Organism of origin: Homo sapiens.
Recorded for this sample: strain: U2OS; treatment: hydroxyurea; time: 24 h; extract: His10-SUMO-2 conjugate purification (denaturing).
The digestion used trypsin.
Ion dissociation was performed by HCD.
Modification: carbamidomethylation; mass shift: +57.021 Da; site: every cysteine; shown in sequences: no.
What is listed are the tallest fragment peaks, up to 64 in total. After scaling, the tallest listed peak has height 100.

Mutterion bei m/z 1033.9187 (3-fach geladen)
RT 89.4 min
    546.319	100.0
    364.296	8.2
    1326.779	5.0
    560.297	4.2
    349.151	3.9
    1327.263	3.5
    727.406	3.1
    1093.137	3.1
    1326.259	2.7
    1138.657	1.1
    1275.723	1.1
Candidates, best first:
1) GYQVPVLGTPSLLGQSLLHGQLIPTTGPVR isolated at M+1, probability 0.60
2) none of these, probability 0.40
Measured neutral mass: 3098.734 Da (M+1 peak)
Labelled peaks: 349.151 b3, 727.406 y7, 1138.657 y11, 1275.723 y12, 1326.259 y26++, 1327.263 b26-H2O++